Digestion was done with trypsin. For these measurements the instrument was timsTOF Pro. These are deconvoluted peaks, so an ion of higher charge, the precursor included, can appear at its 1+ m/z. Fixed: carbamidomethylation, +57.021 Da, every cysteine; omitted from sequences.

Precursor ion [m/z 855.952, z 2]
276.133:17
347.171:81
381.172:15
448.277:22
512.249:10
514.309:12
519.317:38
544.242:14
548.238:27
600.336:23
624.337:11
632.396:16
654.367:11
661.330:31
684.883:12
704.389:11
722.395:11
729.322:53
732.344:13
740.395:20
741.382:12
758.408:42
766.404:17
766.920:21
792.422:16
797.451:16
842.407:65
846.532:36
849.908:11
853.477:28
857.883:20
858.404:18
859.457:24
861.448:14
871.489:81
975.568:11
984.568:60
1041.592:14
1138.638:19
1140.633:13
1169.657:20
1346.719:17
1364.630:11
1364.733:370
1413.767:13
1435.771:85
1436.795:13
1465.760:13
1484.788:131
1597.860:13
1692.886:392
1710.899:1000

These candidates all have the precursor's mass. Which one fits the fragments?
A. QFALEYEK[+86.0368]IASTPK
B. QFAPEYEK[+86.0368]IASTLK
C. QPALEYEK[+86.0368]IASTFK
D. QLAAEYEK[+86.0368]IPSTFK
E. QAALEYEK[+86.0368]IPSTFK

Option B. The matched b and y ions number 4 for A, 10 for B, 0 for C, 0 for D and 0 for E.

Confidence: 90%
Assignments: 276.133 = b2, 347.171 = b3, 448.277 = y4, 519.317 = y5, 632.396 = y6, 846.532 = y7, 975.568 = y8, 1138.638 = y9, 1346.719 = y11-18, 1364.733 = y11, 1435.771 = y12, 1710.899 = p